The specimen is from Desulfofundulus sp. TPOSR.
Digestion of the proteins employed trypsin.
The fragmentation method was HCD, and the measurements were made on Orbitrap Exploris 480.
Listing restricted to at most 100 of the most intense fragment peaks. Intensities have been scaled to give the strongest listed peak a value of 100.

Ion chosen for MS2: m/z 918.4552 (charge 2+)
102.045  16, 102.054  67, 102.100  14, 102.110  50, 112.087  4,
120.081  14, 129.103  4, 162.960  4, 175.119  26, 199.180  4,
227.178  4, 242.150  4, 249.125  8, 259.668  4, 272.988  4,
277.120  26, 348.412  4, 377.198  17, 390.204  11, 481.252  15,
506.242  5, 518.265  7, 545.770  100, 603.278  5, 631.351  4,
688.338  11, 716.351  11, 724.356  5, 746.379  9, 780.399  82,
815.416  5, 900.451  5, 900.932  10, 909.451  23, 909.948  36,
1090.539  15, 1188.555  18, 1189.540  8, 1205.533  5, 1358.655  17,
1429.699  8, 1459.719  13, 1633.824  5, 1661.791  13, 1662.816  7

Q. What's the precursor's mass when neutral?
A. 1834.896 Da, where the mass equals 2 times (m/z − 1.00728).

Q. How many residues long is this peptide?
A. Length: 16 residues.

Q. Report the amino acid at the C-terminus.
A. Arginine, symbol R.

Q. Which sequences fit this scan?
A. FELAGIDEEVAREAMR, 99%

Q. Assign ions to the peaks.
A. [(102.05, "E immonium"), (112.09, "R-NH3 immonium"), (120.08, "F immonium"), (175.12, "y1"), (242.15, "int(LAG)"), (249.13, "a2"), (277.12, "b2"), (377.20, "y3"), (390.20, "b3"), (481.25, "y8(2+)"), (506.24, "y4"), (518.27, "b5"), (545.77, "y9(2+)"), (603.28, "y10(2+)"), (631.35, "b6"), (688.34, "y12(2+)"), (716.35, "y6-NH3"), (746.38, "b7"), (780.40, "y14(2+)"), (815.42, "y7-NH3"), (909.45, "parent-H2O(2+)"), (909.95, "parent-NH3(2+)"), (1090.54, "y9"), (1358.66, "y12-NH3"), (1429.70, "y13-NH3"), (1459.72, "b13"), (1661.79, "b15")]

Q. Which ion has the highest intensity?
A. At m/z 545.770: y9(2+), corresponding to the last 9 residues (EEVAREAMR), charge 2+.

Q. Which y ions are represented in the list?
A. y1, y3, y4, y8, y9, y10, y12 and y14.